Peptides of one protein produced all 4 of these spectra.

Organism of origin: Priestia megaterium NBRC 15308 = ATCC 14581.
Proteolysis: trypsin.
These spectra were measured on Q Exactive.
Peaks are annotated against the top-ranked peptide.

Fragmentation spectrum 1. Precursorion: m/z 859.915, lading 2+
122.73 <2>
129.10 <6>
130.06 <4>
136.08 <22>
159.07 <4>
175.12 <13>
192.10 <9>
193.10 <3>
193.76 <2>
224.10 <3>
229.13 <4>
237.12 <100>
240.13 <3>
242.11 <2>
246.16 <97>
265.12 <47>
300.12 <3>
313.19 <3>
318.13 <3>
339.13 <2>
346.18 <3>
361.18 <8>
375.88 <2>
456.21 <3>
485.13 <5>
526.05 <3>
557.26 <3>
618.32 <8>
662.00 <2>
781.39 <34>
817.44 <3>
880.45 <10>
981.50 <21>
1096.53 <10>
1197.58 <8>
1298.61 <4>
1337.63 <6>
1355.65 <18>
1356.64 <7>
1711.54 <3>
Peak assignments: 175.12 [y1 +R], 246.16 [y2 +A], 361.18 [y3 +D], 618.32 [y5 +KE], 781.39 [y6 +Y], 880.45 [y7 +V], 981.50 [y8 +T], 1096.53 [y9 +D], 1197.58 [y10 +T], 1298.61 [y11 +T], 1355.65 [y12 +G], 265.12 [b2 +TY], 229.13 [y2-NH3], 1337.63 [y12-H2O], 346.18 [b3-H2O], 237.12 [a2], 159.07 [internal GT], 136.08 [Y immonium]
Proposed peptides:
#1 TYVGTTDTVYKEDAR (firm)

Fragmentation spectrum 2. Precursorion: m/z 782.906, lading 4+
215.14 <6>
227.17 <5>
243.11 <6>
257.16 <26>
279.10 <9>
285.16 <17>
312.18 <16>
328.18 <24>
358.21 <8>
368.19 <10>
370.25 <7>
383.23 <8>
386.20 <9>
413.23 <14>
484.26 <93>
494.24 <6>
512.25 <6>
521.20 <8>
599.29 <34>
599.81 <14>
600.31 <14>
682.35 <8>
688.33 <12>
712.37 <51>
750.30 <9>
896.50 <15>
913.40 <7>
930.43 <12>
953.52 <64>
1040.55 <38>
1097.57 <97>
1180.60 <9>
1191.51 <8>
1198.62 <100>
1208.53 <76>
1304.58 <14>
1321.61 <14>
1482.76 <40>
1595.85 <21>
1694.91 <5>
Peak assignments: 312.18 [y2 +HR], 413.23 [y3 +T], 484.26 [y4 +A], 599.29 [y5 +D], 712.37 [y6 +L], 896.50 [y8 +IA], 953.52 [y9 +G], 1040.55 [y10 +S], 1097.57 [y11 +G], 1198.62 [y12 +T], 599.81 [y12(2+)], 1482.76 [y16], 1595.85 [y17 +I], 1694.91 [y18 +V], 328.18 [b3 +LVD], 688.33 [b6 +MTQ], 930.43 [b8 +NQ], 1208.53 [b10 +YD], 1321.61 [b11 +L], 1180.60 [y12-H2O], 913.40 [b8-NH3], 1191.51 [b10-NH3], 1304.58 [b11-NH3], 215.14 [internal IT], 227.17 [internal LL], 243.11 [internal QN], 279.10 [internal YD], 285.16 [internal IGGG], 521.20 [internal NQYD]
Proposed peptides:
#1 LVDMTQNQYDLLVIGGGITGSGIALDATHR (firm)

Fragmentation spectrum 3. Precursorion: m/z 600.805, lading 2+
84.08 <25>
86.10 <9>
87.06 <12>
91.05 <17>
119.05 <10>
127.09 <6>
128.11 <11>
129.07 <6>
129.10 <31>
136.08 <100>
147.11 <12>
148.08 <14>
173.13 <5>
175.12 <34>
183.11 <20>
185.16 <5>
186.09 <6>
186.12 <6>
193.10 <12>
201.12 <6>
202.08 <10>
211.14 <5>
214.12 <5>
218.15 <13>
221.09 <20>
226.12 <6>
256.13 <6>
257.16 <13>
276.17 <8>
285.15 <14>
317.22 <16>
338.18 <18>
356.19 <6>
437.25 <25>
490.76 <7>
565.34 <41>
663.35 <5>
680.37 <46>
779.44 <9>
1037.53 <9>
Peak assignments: 175.12 [y1 +R], 338.18 [y2 +Y], 437.25 [y3 +V], 565.34 [y4 +K], 680.37 [y5 +D], 779.44 [y6 +V], 490.76 [y8(2+) +SN], 1037.53 [y9 +G], 221.09 [b2 +YG], 193.10 [a2], 186.12 [internal NV-CO], 202.08 [internal SN], 214.12 [internal NV], 84.08 [K-NH3 immonium], 87.06 [N immonium], 136.08 [Y immonium]
Proposed peptides:
#1 YGSNVDKVYR (firm)

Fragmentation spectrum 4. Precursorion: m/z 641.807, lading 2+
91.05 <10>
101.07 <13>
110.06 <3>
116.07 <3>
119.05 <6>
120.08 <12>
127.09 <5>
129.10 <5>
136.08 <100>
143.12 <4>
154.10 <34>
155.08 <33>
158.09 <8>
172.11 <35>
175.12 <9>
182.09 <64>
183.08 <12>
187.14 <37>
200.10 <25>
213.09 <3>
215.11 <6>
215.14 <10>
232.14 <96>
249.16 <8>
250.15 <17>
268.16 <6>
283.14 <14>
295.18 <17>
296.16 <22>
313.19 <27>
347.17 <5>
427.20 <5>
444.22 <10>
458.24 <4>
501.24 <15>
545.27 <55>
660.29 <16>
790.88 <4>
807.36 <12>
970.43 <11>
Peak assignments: 175.12 [y1 +R], 232.14 [y2 +G], 347.17 [y3 +D], 444.22 [y4 +P], 545.27 [y5 +T], 660.29 [y6 +D], 807.36 [y7 +F], 970.43 [y8 +Y], 200.10 [b2 +QA], 313.19 [b3 +I], 158.09 [y1-NH3], 215.11 [y2-NH3], 427.20 [y4-NH3], 182.09 [b2-H2O], 183.08 [b2-NH3], 295.18 [b3-H2O], 296.16 [b3-NH3], 458.24 [b4-H2O], 101.07 [a1], 172.11 [a2], 213.09 [internal PD], 120.08 [F immonium], 136.08 [Y immonium]
Proposed peptides:
#1 QAIYFDTPDGR (firm)

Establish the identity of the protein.
Glycerol-3-phosphate dehydrogenase (BG04_2825, A0A0B6ASZ3).

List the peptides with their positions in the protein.
LVDMTQNQYDLLVIGGGITGSGIALDATHR (11-40), QAIYFDTPDGR (266-276), TYVGTTDTVYKEDAR (287-301), YGSNVDKVYR (447-456).

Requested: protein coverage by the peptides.
66 of 559 residues, which is 12%.